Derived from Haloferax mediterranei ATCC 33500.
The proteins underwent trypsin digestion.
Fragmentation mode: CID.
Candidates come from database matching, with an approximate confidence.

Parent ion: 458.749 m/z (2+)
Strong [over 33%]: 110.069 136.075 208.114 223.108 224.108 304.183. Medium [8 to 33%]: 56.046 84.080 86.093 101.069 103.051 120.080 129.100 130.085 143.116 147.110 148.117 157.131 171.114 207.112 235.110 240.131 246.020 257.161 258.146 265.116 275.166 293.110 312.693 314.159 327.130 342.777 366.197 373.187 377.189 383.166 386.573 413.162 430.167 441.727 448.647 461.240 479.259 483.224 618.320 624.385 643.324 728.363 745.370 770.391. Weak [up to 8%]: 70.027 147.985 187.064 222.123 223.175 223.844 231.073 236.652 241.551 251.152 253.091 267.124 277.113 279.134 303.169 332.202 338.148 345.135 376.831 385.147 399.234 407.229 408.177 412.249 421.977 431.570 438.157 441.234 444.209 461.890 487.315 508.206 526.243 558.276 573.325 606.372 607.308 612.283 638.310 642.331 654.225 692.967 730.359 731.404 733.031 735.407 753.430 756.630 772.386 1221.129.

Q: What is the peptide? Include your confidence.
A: {"YEHLVQK": "90%"}

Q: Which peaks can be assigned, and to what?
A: 84.080 [K-NH3 immonium] | 86.093 [L/I immonium] | 101.069 [Q immonium] | 110.069 [H immonium] | 129.100 [y1-H2O] | 130.085 [y1-NH3] | 136.075 [Y immonium] | 147.110 [y1] | 257.161 [y2-H2O] | 258.146 [y2-NH3] | 265.116 [a2] | 275.166 [y2] | 293.110 [b2] | 304.183 [y5-NH3++] | 312.693 [y5++] | 377.189 [b6-NH3++] | 430.167 [b3] | 479.259 [internal EHLV] | 487.315 [y4] | 624.385 [y5] | 642.331 [b5] | 735.407 [y6-H2O] | 753.430 [y6] | 770.391 [b6]